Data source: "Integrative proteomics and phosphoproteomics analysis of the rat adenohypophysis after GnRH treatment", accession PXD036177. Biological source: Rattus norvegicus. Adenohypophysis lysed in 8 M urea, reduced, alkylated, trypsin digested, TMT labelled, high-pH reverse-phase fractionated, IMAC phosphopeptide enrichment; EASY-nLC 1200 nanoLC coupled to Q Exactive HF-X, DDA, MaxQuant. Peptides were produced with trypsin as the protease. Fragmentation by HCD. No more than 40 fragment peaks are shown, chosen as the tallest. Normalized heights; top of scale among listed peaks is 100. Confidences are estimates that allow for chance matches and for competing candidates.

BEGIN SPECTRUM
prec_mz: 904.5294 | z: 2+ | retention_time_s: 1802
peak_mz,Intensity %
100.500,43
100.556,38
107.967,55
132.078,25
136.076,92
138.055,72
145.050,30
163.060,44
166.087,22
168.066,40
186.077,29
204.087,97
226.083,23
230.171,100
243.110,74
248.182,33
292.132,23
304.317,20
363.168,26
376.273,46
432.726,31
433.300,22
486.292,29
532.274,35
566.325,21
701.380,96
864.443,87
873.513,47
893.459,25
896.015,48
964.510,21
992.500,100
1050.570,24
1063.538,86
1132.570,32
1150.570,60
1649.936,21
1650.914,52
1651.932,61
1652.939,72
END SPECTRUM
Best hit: (+229.16)-TNIK(+229.16)NC(+57.02)WGK(+229.16) (90%)
Mods: a TMT 6/10/11-plex tag on the N-terminus, a TMT 6/10/11-plex tag on K4, carbamidomethylation on C6 and a TMT 6/10/11-plex tag on K9
Formula: C72[13C]12H137N18[15N]3O20S
Monoisotopic mass: 1807.0383 Da
Intensity explained: 13%
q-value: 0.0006
Stretches of unproven order: T1-K4, N5-W7
What each peak is: 230.171 [intact tag], 896.015 [parent-NH3^2+], 376.273 [y1], 893.459 [y5], 433.300 [y2]